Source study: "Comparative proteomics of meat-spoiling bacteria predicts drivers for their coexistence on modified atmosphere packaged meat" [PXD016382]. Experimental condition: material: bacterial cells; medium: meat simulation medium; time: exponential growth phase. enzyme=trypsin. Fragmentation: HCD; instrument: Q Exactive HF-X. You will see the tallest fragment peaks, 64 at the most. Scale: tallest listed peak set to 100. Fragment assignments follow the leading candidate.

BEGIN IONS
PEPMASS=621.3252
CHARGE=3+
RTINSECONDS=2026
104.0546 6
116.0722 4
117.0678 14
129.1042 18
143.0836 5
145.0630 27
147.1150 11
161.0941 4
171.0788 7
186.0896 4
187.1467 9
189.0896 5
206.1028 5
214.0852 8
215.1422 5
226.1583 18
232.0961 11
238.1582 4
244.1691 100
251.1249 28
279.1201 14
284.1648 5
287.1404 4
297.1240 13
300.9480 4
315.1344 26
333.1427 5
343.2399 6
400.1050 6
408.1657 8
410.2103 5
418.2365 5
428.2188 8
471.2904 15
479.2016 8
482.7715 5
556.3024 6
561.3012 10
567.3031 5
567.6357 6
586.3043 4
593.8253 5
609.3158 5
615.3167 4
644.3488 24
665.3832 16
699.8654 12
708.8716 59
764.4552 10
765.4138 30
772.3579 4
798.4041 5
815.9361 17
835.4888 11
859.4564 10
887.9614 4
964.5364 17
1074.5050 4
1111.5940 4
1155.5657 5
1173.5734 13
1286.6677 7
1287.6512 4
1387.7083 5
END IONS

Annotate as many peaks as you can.
y1+	147.1150
y2+	244.1691
y3+	343.2399
y10++	593.8253
y11++	644.3488
y12++	708.8716
y13++	765.4138
y14++	815.9361
y15++	859.4564
y16++	887.9614
b2+	145.0630
b3+	232.0961
b4+	333.1427
y1-H2O+	129.1042
y2-H2O+	226.1583
y12-H2O++	699.8654
b3-H2O+	214.0852
b4-H2O+	315.1344
b5-H2O+	428.2188
a2+	117.0678
parent-H2O+++	615.3167
internal ST-CO	161.0941
internal ST-H2O	171.0788
internal TI-CO	187.1467
internal ST	189.0896
internal TI	215.1422
imm M	104.0546

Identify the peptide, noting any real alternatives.
SGSTIETTMRPDDKVPK
ID confidence: near certain, 99%
Alternative assignments: nothing close